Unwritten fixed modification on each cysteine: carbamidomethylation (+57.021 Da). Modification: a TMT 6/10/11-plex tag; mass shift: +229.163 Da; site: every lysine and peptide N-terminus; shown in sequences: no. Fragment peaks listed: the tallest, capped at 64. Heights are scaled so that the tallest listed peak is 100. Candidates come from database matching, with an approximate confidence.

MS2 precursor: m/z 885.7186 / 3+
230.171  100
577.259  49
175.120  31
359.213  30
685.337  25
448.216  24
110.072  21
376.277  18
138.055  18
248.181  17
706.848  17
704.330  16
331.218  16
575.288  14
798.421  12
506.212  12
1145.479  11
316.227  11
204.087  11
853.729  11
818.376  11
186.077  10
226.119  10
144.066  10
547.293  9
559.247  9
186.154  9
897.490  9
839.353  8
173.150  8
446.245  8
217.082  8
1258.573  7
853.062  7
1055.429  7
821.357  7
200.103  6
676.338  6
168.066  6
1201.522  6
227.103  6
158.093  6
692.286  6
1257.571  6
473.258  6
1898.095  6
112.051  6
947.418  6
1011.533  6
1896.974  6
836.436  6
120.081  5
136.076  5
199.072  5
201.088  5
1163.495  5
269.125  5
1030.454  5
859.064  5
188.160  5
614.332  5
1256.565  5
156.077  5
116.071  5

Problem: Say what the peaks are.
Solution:
immonium F: 120.081
y1-NH3: 158.093
y1: 175.120
int. SE-H2O: 199.072
int. SE: 217.082
whole tag: 230.171
a1: 331.218
b1: 359.213
b2: 446.245
y4: 448.216
a3: 547.293
y5-H2O: 559.247
b3: 575.288
y5: 577.259
a4: 676.338
y6: 692.286
b4: 704.330
y10 2+: 706.848
b5: 818.376
y7: 839.353
p-H3PO4 3+: 853.062
b6: 947.418
b7-H3PO4: 1030.454
y9: 1055.429
b8-H3PO4: 1145.479

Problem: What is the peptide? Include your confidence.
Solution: ESEENET[+79.9663]DKSEFDEGSER
Posterior probability: 98%

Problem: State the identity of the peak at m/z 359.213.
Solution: m/z 359.213: b1, the first residue (E), charge 1+.

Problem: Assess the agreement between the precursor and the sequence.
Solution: The calculated m/z equals 885.7164; accordingly, the error equals +2.5 ppm.